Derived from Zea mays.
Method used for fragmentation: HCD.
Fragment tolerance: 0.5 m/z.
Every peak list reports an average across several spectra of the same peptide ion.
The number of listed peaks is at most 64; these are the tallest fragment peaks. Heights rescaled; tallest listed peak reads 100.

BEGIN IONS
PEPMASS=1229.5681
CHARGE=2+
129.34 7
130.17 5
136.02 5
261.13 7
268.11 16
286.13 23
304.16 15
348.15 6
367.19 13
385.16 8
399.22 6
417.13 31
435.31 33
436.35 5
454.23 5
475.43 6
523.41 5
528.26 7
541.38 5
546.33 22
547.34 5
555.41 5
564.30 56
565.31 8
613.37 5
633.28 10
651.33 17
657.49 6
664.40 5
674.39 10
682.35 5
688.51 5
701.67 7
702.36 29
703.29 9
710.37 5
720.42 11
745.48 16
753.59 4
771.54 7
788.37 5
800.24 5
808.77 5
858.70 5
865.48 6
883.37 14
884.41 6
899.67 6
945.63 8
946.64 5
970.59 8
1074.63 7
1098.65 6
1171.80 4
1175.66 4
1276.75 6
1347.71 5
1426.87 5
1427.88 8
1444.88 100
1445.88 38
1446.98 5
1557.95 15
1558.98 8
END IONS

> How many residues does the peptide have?
23 residues long.

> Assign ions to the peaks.
475.43 [y4], 546.33 [y5 +A], 674.39 [y6 +Q], 745.48 [y7 +A], 858.70 [y8 +L], 945.63 [y9 +S], 1074.63 [y10 +E], 1175.66 [y11 +T], 1276.75 [y12 +T], 1347.71 [y13 +A], 1444.88 [y14 +P], 1557.95 [y15 +L], 304.16 [b3 +(+42.01)-SSS], 435.31 [b4 +M], 564.30 [b5 +E], 651.33 [b6 +S], 657.49 [y6-NH3], 1426.87 [y14-H2O], 1427.88 [y14-NH3], 286.13 [b3-H2O], 417.13 [b4-H2O], 633.28 [b6-H2O], 720.42 [b7-H2O], 883.37 [b8-H2O], 710.37 [a7], 136.02 [immonium Y], 436.35 [b4 isotope], 547.34 [y5 isotope], 565.31 [b5 isotope], 946.64 [y9 isotope], 1445.88 [y14 isotope], 1558.98 [y15 isotope]

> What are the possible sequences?
(+42.01)-SSSMESSYLPATTESLAQAQEAK
Chance of being right: 99%

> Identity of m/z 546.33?
The signal at m/z 546.33 corresponds to y5, namely the last 5 residues (AQEAK), charge 1+.